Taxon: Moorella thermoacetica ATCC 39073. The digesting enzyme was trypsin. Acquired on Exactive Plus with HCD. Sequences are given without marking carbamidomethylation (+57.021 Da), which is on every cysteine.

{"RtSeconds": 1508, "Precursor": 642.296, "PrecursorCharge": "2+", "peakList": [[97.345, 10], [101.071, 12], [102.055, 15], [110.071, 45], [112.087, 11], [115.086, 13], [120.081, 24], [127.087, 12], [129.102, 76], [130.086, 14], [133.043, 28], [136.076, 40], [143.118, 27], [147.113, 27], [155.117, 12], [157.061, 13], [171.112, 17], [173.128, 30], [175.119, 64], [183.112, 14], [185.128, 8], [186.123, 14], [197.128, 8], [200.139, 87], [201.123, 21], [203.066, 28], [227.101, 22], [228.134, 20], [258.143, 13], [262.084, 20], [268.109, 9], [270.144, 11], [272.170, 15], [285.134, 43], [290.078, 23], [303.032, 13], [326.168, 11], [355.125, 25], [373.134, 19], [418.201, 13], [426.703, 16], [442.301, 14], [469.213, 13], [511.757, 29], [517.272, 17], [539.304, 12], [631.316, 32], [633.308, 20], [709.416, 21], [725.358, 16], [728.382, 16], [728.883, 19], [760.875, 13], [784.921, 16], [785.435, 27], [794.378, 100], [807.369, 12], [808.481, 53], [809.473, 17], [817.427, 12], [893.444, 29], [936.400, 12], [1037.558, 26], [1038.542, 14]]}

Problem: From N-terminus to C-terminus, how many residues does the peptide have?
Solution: Length: 11 residues.

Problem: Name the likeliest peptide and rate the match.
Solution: SDSTVYNVNRE (very strong)

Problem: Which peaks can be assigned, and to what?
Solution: 102.06 = immonium E, 112.09 = immonium R-NH3, 136.08 = immonium Y, 203.07 = b2, 373.13 = b4-H2O, 418.20 = y3, 517.27 = y4, 631.32 = y5, 794.38 = y6, 893.44 = y7

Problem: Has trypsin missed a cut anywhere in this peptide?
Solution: 1 found, after R10.

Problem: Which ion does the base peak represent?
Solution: That's y6 at m/z 794.378, in other words the last 6 residues (YNVNRE), charge 1+.

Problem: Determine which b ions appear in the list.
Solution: b2.

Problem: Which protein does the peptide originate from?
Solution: Elongation factor G (Moth_1142, Q2RJD3), residues 321 to 331; number of other genes with the same peptide: 1.